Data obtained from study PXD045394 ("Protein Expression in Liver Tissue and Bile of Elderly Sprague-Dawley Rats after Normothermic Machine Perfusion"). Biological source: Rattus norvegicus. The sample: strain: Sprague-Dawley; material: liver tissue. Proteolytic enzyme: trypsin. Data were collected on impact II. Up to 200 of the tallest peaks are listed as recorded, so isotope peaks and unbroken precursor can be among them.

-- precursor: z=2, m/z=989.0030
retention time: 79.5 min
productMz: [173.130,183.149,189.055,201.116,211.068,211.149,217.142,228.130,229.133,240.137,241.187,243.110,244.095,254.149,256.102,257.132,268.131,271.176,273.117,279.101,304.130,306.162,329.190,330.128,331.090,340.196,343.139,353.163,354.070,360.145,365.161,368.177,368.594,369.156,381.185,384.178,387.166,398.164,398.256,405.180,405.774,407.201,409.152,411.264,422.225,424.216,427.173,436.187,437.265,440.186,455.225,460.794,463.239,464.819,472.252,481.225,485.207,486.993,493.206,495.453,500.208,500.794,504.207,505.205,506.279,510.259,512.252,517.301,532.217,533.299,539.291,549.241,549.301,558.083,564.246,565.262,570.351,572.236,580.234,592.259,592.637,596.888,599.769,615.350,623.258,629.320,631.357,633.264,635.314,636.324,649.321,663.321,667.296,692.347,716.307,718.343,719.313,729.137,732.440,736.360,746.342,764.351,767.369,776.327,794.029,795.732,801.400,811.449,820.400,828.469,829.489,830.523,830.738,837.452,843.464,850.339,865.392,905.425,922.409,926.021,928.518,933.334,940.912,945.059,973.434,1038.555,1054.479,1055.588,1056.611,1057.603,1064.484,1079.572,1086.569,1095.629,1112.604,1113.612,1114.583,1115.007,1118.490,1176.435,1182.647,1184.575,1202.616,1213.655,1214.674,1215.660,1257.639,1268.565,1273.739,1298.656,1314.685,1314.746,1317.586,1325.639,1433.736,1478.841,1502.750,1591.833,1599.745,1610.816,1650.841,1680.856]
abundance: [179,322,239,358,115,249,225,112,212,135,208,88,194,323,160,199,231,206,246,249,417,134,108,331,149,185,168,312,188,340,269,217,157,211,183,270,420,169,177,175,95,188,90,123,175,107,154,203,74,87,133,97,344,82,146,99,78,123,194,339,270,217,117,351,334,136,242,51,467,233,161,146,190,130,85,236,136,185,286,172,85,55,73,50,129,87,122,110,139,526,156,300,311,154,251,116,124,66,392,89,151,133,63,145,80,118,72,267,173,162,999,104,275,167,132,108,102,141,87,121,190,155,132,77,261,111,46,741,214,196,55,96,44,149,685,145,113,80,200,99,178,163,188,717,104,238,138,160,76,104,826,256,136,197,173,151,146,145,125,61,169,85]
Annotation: 306.16 [y2 +MR], 506.28 [y4 +SL], 732.44 [y6 +LI], 829.49 [y7 +P], 1055.59 [y9 +PE], 1112.60 [y10 +G], 1213.66 [y11 +T], 1314.69 [y12 +T], 1591.83 [y15 +GGY], 228.13 [b3 +LGG], 663.32 [b8], 764.35 [b9 +T], 865.39 [b10 +T], 922.41 [b11 +G], 1038.56 [y9-17], 746.34 [b9-18], 635.31 [a8], 736.36 [a9], 273.12 [internal-GGAS], 1113.61 [y10 isotope]
Candidates: {"LGGASGGYTTGPEPLISLMR": "fairly confident"}
Formula: C86H141N23O28S
Backbone bonds with an ion: 10 of 19
Protein: Glycine C-acetyltransferase (Gcat, A0A0G2K2Q2)
Residues: 264-283
Protein's organism: Rattus norvegicus
Neutral mass: 1975.991 Da
Cleavage: one end was not made by the enzyme